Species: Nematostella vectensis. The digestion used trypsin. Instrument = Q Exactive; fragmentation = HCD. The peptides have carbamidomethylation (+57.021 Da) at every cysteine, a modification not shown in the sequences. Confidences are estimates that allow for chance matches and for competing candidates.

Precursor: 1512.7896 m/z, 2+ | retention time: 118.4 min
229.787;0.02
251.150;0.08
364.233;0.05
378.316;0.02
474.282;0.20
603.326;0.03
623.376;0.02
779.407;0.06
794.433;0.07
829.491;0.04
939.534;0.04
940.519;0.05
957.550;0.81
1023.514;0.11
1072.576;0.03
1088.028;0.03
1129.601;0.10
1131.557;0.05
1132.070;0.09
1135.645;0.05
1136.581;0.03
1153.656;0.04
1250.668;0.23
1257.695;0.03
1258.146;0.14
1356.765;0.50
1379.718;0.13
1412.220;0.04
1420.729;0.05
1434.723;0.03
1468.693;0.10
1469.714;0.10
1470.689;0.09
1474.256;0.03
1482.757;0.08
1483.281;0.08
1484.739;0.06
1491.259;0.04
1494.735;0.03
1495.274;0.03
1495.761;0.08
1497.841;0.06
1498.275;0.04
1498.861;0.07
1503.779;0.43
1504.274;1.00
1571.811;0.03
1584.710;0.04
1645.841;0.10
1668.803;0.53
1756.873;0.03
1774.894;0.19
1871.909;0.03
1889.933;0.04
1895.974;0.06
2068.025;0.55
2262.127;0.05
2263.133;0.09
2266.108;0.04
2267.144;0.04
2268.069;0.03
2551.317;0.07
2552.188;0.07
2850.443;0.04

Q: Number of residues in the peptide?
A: Residues: 26.

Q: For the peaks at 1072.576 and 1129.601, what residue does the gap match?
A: With a residue mass of 57.021, glycine (G) matches the gap of 57.025.

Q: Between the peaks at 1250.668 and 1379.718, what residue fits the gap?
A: Measured gap 129.050 versus residue mass 129.043: a match to glutamate (E).

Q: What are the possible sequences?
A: ALPVEILNERDESSDVKGDQLIEWLR
Chance of being right: 0.99
Runners-up: none

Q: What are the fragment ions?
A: 474.282 y3, 603.326 y4, 829.491 y6, 957.550 y7, 1072.576 y8, 1129.601 y9, 1257.695 y10, 1356.765 y11, 1645.841 y14, 1774.894 y15, 1889.933 y16, 1023.514 y17^2, 1088.028 y18^2, 1258.146 y21^2, 1420.729 y24^2, 623.376 b6, 1135.645 b10, 1250.668 b11, 1379.718 b12, 1668.803 b15, 1895.974 b17, 2068.025 b19, 2551.317 b23, 2850.443 b25, 939.534 y7-18, 940.519 y7-17, 1756.873 y15-18, 1871.909 y16-18, 1412.220 y24-17^2, 1503.779 precursor-18^2, 1504.274 precursor-17^2

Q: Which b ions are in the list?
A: b6, b10, b11, b12, b15, b17, b19, b23 and b25.

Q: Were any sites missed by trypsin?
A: 2, located after R10 and K17.

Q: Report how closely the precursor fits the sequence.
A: The calculated m/z comes out at 1512.7855, for an error of +2.7 ppm.